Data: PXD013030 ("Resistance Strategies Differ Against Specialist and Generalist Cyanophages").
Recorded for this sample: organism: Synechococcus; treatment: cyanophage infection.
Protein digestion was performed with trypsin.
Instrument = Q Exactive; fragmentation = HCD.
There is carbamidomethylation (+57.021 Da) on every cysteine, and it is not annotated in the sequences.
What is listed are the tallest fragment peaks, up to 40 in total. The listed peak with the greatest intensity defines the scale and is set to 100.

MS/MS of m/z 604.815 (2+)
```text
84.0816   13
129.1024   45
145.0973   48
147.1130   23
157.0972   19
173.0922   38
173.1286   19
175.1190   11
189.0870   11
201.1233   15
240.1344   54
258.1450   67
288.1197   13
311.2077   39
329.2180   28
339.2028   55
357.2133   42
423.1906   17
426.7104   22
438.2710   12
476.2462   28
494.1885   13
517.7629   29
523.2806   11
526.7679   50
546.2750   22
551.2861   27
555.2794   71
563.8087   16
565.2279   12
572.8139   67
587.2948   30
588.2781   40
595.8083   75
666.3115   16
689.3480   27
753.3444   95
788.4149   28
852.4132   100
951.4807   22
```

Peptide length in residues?
It contains 11 residues.

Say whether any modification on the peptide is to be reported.
Yes. Modification entry: oxidation on M9.

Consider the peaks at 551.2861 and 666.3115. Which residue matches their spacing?
The distance between the peaks is 115.0254, which fits the residue mass of aspartate (D), 115.0269.

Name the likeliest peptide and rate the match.
1. VGTVVSDKM[+15.9949]EK, near certain

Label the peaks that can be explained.
84.0816,imm(K-NH3)
129.1024,a(2)
147.1130,y(1)
157.0972,b(2)
173.1286,internal TV-CO
201.1233,internal TV
240.1344,b(3)-H2O
258.1450,b(3)
329.2180,a(4)
339.2028,b(4)-H2O
357.2133,b(4)
423.1906,y(3)
426.7104,y(7)^2
438.2710,b(5)-H2O
476.2462,y(8)^2
517.7629,y(9)-H2O^2
523.2806,y(10)-CH4SO^2
526.7679,y(9)^2
546.2750,y(10)-H2O^2
551.2861,y(4)
555.2794,y(10)^2
572.8139,prec-CH4SO^2
595.8083,prec-H2O^2
666.3115,y(5)
689.3480,y(6)-CH4SO
753.3444,y(6)
788.4149,y(7)-CH4SO
852.4132,y(7)
951.4807,y(8)

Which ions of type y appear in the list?
y1, y3, y4, y5, y6, y7, y8, y9 and y10.

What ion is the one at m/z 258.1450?
The ion b(3) gives the peak at m/z 258.1450; it corresponds to the first 3 residues (VGT), charge 1+.

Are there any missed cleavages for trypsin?
Missed cleavages: 1; C-terminal to K8.